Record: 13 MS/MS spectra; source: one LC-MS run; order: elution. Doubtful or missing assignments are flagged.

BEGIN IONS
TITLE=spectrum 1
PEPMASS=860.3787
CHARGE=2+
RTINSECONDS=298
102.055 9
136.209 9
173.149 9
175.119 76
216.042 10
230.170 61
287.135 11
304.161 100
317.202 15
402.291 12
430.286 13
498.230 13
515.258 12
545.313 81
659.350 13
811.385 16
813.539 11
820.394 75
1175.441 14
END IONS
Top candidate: (tmt)-SLDNNY(ph)STPNER isolated at M+1 [high, 85%]
Modified residues: a TMT 6/10/11-plex tag on the N-terminus and phosphorylation on Y6
What each peak is: 304.161 is y2, 545.313 is b3, 175.119 is y1, 230.170 is intact tag, 317.202 is b1, 659.350 is b4, 498.230 is y4-NH3, 430.286 is b2, 515.258 is y4, 402.291 is a2, 287.135 is y2-NH3, 216.042 is imm. Y(ph), 102.055 is imm. E

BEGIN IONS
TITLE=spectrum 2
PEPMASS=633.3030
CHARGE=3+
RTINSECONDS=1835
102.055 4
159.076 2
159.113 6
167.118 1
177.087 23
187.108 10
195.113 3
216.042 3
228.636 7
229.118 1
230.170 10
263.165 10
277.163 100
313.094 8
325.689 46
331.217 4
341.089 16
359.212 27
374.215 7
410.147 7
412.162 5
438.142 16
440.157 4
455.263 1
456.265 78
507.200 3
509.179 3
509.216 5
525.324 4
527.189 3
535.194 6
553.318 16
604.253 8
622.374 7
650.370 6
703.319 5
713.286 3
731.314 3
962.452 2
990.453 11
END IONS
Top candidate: (tmt)-EPPARS(ph)PSSS(ph)LQPR [very low, 15%] or (tmt)-EPPARS(ph)PSS(ph)SLQPR [very low, 15%] or (tmt)-EPPARS(ph)PS(ph)SSLQPR [very low, 10%] or (tmt)-EPPARSPSS(ph)S(ph)LQPR [very low, 5%]
What each peak is (best match): 456.265 is b2, 359.212 is b1, 553.318 is b3, 230.170 is intact tag, 102.055 is imm. E, 525.324 is a3, 331.217 is a1, 713.286 is y12-NH3^2

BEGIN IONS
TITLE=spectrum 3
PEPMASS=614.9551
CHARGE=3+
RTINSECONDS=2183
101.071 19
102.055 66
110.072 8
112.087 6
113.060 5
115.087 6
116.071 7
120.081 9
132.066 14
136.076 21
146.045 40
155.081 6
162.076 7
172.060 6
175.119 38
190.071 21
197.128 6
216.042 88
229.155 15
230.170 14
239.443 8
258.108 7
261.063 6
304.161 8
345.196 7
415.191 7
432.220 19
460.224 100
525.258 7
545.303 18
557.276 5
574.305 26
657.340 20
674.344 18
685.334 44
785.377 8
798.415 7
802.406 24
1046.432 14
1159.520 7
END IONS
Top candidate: (tmt)-DDPQLY(ph)QEIQER [very high, 99%]
Modified residues: a TMT 6/10/11-plex tag on the N-terminus and phosphorylation on Y6; Error: +1.9 ppm
What each peak is: 460.224 is b2, 216.042 is imm. Y(ph), 102.055 is imm. E, 685.334 is b4, 175.119 is y1, 802.406 is y6, 136.076 is imm. Y, 657.340 is a4, 101.071 is imm. Q, 432.220 is y3, 545.303 is y4, 674.344 is y5, 230.170 is intact tag, 785.377 is y6-NH3, 304.161 is y2, 258.108 is internal-QE, 345.196 is b1, 415.191 is y3-NH3, 798.415 is b5, 112.087 is imm. R-NH3, 557.276 is b3

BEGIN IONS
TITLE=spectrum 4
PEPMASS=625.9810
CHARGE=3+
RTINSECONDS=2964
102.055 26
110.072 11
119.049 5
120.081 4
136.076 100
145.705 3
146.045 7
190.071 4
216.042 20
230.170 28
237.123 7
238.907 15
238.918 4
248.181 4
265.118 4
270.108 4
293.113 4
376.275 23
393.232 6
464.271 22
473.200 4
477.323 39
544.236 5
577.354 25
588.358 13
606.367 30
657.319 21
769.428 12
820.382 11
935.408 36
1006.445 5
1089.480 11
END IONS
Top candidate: (tmt)-YALY(ph)DATYETK(tmt) [moderate, 65%] or (tmt)-Y(ph)ALYDATYETK(tmt) [very low, 30%]
What each peak is (best match): 136.076 is imm. Y, 477.323 is y2, 935.408 is b5, 606.367 is y3, 230.170 is intact tag, 102.055 is imm. E, 577.354 is b3, 376.275 is y1, 464.271 is b2, 216.042 is imm. Y(ph), 588.358 is y3-H2O, 769.428 is y4, 1089.480 is b7-H2O, 820.382 is b4, 237.123 is internal-TY-CO, 393.232 is b1, 1006.445 is b6, 293.113 is internal-YE, 265.118 is internal-TY

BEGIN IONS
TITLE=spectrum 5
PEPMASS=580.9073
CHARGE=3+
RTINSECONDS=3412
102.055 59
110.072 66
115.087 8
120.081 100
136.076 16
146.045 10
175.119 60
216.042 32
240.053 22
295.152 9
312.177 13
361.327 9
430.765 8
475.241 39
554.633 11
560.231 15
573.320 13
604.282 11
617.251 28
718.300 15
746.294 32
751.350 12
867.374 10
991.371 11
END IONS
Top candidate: (tmt)-SY(ph)GEEDFEYHR [high, 95%]
Modified residues: a TMT 6/10/11-plex tag on the N-terminus and phosphorylation on Y2; Error: -1.8 ppm
What each peak is: 120.081 is imm. F, 110.072 is imm. H, 175.119 is y1, 102.055 is imm. E, 475.241 is y3, 746.294 is b4, 216.042 is imm. Y(ph), 617.251 is b3, 136.076 is imm. Y, 718.300 is a4, 560.231 is b2, 312.177 is y2, 751.350 is y5, 604.282 is y4, 295.152 is y2-NH3

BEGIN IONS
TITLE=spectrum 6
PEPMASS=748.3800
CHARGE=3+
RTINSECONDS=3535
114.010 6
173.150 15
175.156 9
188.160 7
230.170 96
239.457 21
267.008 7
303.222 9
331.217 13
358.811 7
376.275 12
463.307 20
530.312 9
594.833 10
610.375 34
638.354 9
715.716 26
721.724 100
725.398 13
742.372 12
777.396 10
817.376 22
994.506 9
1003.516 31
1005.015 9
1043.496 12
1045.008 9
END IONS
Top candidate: (tmt)-TQNK(tmt)EESY(ph)DFSK(tmt) [high, 95%]
Modified residues: a TMT 6/10/11-plex tag on the N-terminus, a TMT 6/10/11-plex tag on K4, phosphorylation on Y8 and a TMT 6/10/11-plex tag on K12; Error: +2.4 ppm
What each peak is: 230.170 is intact tag, 610.375 is y3, 715.716 is p-H3PO4^3, 817.376 is b9^2, 463.307 is y2, 331.217 is b1, 725.398 is y4, 742.372 is p-H2O^3, 376.275 is y1, 594.833 is b6^2, 638.354 is b7^2, 303.222 is a1, 530.312 is b5^2

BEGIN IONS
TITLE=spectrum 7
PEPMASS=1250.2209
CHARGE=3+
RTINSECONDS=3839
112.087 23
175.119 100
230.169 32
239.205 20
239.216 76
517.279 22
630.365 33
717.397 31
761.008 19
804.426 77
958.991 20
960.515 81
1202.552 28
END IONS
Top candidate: (tmt)-EGTLSSVGLSSVLGTEEEDEDEEY(ph)EYM(ox)NRR [very low, 20%] or (tmt)-EGTLSSVGLSSVLGTEEEDEDEEYEY(ph)M(ox)NRR [very low, 20%] or (tmt)-EGTLSSVGLS(ph)SVLGTEEEDEDEEYEYM(ox)NRR [very low, 10%] or (tmt)-EGTLSSVGLSS(ph)VLGTEEEDEDEEYEYM(ox)NRR [very low, 5%]
What each peak is (best match): 175.119 is y1, 960.515 is b8, 804.426 is b6, 630.365 is b4, 230.169 is intact tag, 717.397 is b5, 112.087 is imm. R-NH3, 517.279 is b3

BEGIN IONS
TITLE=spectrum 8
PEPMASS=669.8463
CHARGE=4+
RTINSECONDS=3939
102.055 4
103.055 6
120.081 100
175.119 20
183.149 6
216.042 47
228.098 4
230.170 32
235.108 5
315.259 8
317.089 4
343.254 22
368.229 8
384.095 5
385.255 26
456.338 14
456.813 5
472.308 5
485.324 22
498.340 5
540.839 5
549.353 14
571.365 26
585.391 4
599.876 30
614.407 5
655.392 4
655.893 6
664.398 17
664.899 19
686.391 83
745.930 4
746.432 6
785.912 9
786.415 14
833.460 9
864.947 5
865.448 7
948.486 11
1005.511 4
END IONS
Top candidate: (tmt)-LLDDFDGTY(ph)ETQGGK(tmt)IPIR [high, 85%] or (tmt)-LLDDFDGT(ph)YETQGGK(tmt)IPIR [very low, 15%]
Modified residues: a TMT 6/10/11-plex tag on the N-terminus, phosphorylation on Y9 and a TMT 6/10/11-plex tag on K15; Error: -2.0 ppm
What each peak is (best match): 120.081 is imm. F, 686.391 is b4, 216.042 is imm. Y(ph), 230.170 is intact tag, 599.876 is y9^2, 385.255 is y3, 571.365 is b3, 485.324 is y7^2, 343.254 is b1, 175.119 is y1, 664.899 is y10^2 M+1, 664.398 is y10^2, 456.338 is b2, 549.353 is y8^2, 786.415 is y11^2 M+1, 948.486 is b6, 785.912 is y11^2, 833.460 is b5, 315.259 is a1, 368.229 is y3-NH3, 865.448 is y13^2 M+1, 655.893 is y10-H2O^2 M+1, 456.813 is y6^2, 540.839 is y8-NH3^2, 472.308 is internal-GGK(tmt), 864.947 is y13^2, 498.340 is y4, 655.392 is y10-H2O^2, 1005.511 is b7, 102.055 is imm. E, 585.391 is internal-GGK(tmt)I

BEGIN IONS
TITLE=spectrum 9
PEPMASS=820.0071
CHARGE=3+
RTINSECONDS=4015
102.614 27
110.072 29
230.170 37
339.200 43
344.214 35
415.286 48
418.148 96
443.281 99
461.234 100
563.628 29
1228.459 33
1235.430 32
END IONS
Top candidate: (tmt)-NVPHEDIC(cam)EDSDIDGDY(ph)R [high, 90%]
Modified residues: a TMT 6/10/11-plex tag on the N-terminus, carbamidomethylation on C8 and phosphorylation on Y17; Error: +0.0 ppm
What each peak is: 461.234 is b6^2, 443.281 is b2, 418.148 is y2, 415.286 is a2, 339.200 is b4^2, 230.170 is intact tag, 344.214 is b1, 110.072 is imm. H

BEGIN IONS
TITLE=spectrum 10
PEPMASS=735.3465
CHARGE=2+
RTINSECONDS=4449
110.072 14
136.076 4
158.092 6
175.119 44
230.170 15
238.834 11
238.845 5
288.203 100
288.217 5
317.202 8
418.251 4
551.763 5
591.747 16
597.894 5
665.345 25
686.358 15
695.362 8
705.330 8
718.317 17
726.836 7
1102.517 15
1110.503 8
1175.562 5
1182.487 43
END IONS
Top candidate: (tmt)-SAC(cam)C(cam)PPS(ph)LLR [moderate, 80%] or (tmt)-S(ph)AC(cam)C(cam)PPSLLR [very low, 10%]
What each peak is (best match): 288.203 is y2, 175.119 is y1, 1182.487 is b8, 230.170 is intact tag, 686.358 is p-H3PO4^2, 317.202 is b1, 726.836 is p-NH3^2, 158.092 is y1-NH3

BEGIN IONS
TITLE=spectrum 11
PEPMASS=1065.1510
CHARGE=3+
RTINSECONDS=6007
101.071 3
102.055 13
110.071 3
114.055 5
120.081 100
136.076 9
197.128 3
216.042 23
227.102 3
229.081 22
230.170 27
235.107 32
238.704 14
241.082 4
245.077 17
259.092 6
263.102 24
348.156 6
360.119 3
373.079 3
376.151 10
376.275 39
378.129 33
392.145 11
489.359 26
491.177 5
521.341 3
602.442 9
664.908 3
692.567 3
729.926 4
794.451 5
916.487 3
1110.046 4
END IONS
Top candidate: (ac)-ADFDEIY(ph)EEEEDEERALEEQLLK(tmt) [high, 90%]
Modified residues: acetylation on the N-terminus, phosphorylation on Y7 and a TMT 6/10/11-plex tag on K23; Error: +6.2 ppm
What each peak is: 120.081 is imm. F, 376.275 is y1, 378.129 is internal-DFD, 235.107 is internal-DF-CO, 230.170 is intact tag, 489.359 is y2, 263.102 is internal-DF, 216.042 is imm. Y(ph), 229.081 is b2, 245.077 is internal-DE, 102.055 is imm. E, 392.145 is internal-FDE, 376.151 is b3, 602.442 is y3, 136.076 is imm. Y, 348.156 is a3, 259.092 is internal-EE, 114.055 is b1, 491.177 is b4, 241.082 is internal-EE-H2O, 373.079 is internal-Y(ph)E, 664.908 is y9^2, 101.071 is imm. Q

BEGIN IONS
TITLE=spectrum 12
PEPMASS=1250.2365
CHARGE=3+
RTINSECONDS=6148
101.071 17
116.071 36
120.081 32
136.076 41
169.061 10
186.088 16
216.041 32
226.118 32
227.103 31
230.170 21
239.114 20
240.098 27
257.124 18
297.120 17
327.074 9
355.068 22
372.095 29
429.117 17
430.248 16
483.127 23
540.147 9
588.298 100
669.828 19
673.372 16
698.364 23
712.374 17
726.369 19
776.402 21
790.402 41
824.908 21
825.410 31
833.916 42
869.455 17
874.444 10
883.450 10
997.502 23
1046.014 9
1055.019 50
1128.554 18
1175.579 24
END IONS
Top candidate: (tmt)-AEERPTFDYLQSVLDDFYTATEGQY(ph)QQQP [low, 50%] or (tmt)-AEERPTFDYLQSVLDDFY(ph)TATEGQYQQQP [very low, 35%]
What each peak is (best match): 588.298 is b8^2, 1055.019 is b16^2, 833.916 is b12^2, 136.076 is imm. Y, 790.402 is b11^2, 116.071 is y1, 120.081 is imm. F, 226.118 is y2-H2O, 216.041 is imm. Y(ph), 227.103 is y2-NH3, 825.410 is b12-NH3^2, 372.095 is internal-QY(ph), 1175.579 is b8, 997.502 is b15^2, 698.364 is b4-NH3, 824.908 is b12-H2O^2, 230.170 is intact tag, 669.828 is b9^2, 726.369 is b10^2, 257.124 is internal-QQ, 1128.554 is b17^2, 101.071 is imm. Q, 429.117 is internal-GQY(ph), 430.248 is b2, 186.088 is internal-GQ, 874.444 is b13-H2O^2, 883.450 is b13^2, 1046.014 is b16-H2O^2

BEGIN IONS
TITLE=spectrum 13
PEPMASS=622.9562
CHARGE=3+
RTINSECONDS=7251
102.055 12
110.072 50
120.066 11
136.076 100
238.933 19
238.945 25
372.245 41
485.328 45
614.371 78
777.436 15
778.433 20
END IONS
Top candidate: (tmt)-AALEYLGSFDHY(ph)AT [low, 50%] or (tmt)-AALEYLGS(ph)FDHYAT [very low, 30%] or (tmt)-AALEY(ph)LGSFDHYAT [very low, 5%]
What each peak is (best match): 136.076 is imm. Y, 614.371 is b4, 110.072 is imm. H, 485.328 is b3, 372.245 is b2, 777.436 is b5, 102.055 is y1-H2O, 120.066 is y1

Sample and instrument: The sample under study is from Homo sapiens. The study examines tyrosine kinase signaling networks downstream of HER2 inhibition in HER2-positive breast cancer cells, using a HER2-targeting DARPin, to look for a common adaptive response program. Phosphotyrosine peptides were enriched and quantified label-free by LC-MS. Recorded for this sample: material: epithelial cells; health: HER2-positive breast cancer; extract: phosphotyrosine immunoprecipitation and IMAC phosphopeptide enrichment. Cleavage enzyme: trypsin. Which instrument and fragmentation? Q Exactive and HCD.